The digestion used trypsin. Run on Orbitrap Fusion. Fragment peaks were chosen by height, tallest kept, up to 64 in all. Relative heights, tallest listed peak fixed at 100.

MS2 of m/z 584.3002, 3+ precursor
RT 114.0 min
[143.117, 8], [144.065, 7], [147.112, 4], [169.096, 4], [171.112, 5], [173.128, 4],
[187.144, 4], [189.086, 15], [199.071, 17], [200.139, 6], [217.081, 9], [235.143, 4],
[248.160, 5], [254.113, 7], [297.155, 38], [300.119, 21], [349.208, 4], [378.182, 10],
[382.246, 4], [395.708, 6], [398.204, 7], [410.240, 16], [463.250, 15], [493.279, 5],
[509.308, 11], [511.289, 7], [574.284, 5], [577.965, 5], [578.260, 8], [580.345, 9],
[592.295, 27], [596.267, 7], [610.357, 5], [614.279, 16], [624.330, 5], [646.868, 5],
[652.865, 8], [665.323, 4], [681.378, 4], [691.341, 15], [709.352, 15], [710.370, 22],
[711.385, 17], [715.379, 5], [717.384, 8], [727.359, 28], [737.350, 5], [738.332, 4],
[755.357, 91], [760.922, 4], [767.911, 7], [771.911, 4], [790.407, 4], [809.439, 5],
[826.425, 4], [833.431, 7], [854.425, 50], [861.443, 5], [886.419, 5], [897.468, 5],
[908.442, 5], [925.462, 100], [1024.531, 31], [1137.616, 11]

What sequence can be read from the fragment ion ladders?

Precursor neutral mass is 1749.879 Da (m/z 584.3002, charge state 3+).

y ladder (C-terminus first), start = water + proton (19.018):
y1 147.112: +128.094 = K
y2 248.160: +101.048 = T
y3 349.208: +101.048 = T
y4 463.250: +114.042 = N
y5 592.295: +129.045 = E
y6 755.357: +163.062 = Y
y7 854.425: +99.068 = V
y8 925.462: +71.037 = A
y9 1024.531: +99.069 = V
y10 1137.616: +113.085 = L/I
What is left from the last y ion to MH+: 613.27 = a gap, not read here

From a start of one proton (1.007), the b ions read from the N-terminal end:
b2 217.081: +216.074 = a mass that would fit C + L/I, or D + T, or E + S
b(n) 614.279: +397.198 = a gap, not read here
b(n) 727.359: +113.080 = L/I
b(n) 826.425: +99.066 = V
b(n) 897.468: +71.043 = A

Together the steps give [gap 216.074][gap 397.198]LVAVYENTTK, with each open stretch written as its mass. Read L as L or I.

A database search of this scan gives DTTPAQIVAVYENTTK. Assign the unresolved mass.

216.074: DT, 216.075 by calculation
397.198: TPAQ, 397.196 by calculation
The whole peptide comes to 1749.878 Da, against 1749.879 measured.

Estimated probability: 99%
Labelled peaks:
143.117 → int VA-CO
147.112 → y1
169.096 → int PA
171.112 → int VA
189.086 → a2
199.071 → b2-H2O
217.081 → b2
248.160 → y2
297.155 → int PAQ
300.119 → b3-H2O
349.208 → y3
378.182 → y6++
398.204 → int TPAQ
410.240 → int PAQI
463.250 → y4
509.308 → int PAQIV
574.284 → y5-H2O
580.345 → int PAQIVA
592.295 → y5
596.267 → b6-H2O
614.279 → b6
624.330 → y11-H2O++
709.352 → b7-H2O
717.384 → y13++
727.359 → b7
737.350 → y6-H2O
738.332 → y6-NH3
755.357 → y6
767.911 → y14++
826.425 → b8
854.425 → y7
897.468 → b9
908.442 → y8-NH3
925.462 → y8
1024.531 → y9
1137.616 → y10